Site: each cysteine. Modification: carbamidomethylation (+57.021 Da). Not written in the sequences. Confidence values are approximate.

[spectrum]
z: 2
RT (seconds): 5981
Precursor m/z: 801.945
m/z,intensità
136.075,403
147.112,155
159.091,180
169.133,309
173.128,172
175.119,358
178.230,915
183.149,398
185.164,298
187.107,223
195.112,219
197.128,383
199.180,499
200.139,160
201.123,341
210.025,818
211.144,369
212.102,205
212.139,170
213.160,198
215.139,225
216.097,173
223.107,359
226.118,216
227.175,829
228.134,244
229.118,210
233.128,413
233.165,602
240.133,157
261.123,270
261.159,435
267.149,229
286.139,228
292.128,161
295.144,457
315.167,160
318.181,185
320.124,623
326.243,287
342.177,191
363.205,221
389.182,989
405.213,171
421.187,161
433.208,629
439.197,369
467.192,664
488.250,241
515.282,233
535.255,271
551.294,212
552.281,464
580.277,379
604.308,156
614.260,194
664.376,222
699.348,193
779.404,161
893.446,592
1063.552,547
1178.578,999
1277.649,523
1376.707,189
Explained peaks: 175.12 -> y1, 551.29 -> y4, 664.38 -> y5, 779.40 -> y6, 893.45 -> y7, 1063.55 -> y9, 1178.58 -> y10, 1277.65 -> y11, 1376.71 -> y12, 227.18 -> b2, 326.24 -> b3, 199.18 -> a2, 286.14 -> int DGI
Top hit: LLVVDGINDIFTQR
Match confidence: near certain
Elemental formula: C72H119N19O22
Calculated monoisotopic mass: 1601.8777 Da
Share of listed intensity explained: 25%
Measured neutral mass: 1601.875 Da
Stretches of unproven order: G6-I7, F11-Q13

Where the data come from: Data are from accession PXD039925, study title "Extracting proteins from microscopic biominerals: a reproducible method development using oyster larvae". The analysed material came from Magallana hongkongensis. Recorded for this sample: material: larval shell; time: larva. Digestion was done with trypsin. For these measurements the instrument was Orbitrap Fusion Lumos and fragmentation was done by HCD.